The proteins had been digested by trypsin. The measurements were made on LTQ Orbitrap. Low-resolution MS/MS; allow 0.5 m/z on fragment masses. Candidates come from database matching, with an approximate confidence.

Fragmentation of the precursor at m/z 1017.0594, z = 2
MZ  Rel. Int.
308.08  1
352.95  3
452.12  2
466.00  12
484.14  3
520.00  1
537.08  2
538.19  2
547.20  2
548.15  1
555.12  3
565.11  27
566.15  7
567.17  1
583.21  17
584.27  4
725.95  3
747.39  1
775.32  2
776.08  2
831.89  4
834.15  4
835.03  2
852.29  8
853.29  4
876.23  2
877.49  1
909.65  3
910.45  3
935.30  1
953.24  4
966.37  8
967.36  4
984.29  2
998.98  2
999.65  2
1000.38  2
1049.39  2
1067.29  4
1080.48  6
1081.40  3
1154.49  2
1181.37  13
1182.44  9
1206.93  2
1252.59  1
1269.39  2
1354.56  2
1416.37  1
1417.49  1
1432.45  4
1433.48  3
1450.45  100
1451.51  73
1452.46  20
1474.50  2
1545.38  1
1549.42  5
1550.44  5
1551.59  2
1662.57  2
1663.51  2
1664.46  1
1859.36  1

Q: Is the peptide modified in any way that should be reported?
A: No modification to report.

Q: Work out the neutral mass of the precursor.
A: With 1.00728 as the proton mass, (m/z − 1.00728) × 2 = 2032.104 Da.

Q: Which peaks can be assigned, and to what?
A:
m/z 966.37: y8
m/z 1080.48: y9 +N
m/z 1181.37: y10 +T
m/z 1450.45: y13 +PTA
m/z 725.95: y13++
m/z 1549.42: y14 +V
m/z 775.32: y14++
m/z 1662.57: y15 +L
m/z 831.89: y15++
m/z 909.65: y17++ +GV
m/z 484.14: b5
m/z 583.21: b6 +V
m/z 852.29: b9 +PTA
m/z 953.24: b10 +T
m/z 1067.29: b11 +N
m/z 1432.45: y13-H2O
m/z 352.95: b4-H2O
m/z 466.00: b5-H2O
m/z 565.11: b6-H2O
m/z 834.15: b9-H2O
m/z 1049.39: b11-H2O
m/z 555.12: a6
m/z 566.15: b6-H2O 13C
m/z 584.27: b6 13C
m/z 835.03: b9-H2O 13C
m/z 853.29: b9 13C
m/z 967.36: y8 13C
m/z 1081.40: y9 13C
m/z 1182.44: y10 13C
m/z 1451.51: y13 13C
m/z 1550.44: y14 13C
m/z 1663.51: y15 13C

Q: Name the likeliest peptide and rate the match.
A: {"TIGVLVPTATNPYFAELAR": "confident"}